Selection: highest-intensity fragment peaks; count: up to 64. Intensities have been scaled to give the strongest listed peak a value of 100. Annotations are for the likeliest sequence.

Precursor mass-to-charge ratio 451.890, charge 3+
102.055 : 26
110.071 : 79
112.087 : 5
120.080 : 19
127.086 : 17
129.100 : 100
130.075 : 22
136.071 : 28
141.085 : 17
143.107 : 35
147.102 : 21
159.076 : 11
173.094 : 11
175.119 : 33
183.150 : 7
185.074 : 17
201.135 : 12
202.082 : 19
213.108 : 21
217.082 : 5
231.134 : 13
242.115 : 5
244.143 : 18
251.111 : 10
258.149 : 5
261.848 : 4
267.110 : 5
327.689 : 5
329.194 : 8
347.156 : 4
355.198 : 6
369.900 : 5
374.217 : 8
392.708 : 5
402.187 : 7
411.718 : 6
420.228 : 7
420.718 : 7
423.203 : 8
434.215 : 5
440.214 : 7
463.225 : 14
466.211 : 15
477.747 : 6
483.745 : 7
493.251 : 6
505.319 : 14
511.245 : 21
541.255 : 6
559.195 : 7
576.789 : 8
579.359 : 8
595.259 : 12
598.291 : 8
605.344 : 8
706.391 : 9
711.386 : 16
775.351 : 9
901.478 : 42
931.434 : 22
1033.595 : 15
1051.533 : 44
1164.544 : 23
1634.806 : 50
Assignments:
  175.119 y1
  327.689 y5(2+)
  711.386 y6
  420.228 y7(2+)
  477.747 y8(2+)
  1051.533 y9
  576.789 y10(2+)
  202.082 b2
  130.075 y2-NH3(2+)
  411.718 y7-NH3(2+)
  110.071 immonium H
  112.087 immonium R-NH3
Rank 1: SNTPDQGHLQTR
Confidence in the match: 0.99
Mods: none
Formula: C54H88N20O21
Precursor neutral mass: 1352.648 Da
Order taken from the database: S1-N2, H8-T11

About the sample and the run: Digestion was done with trypsin.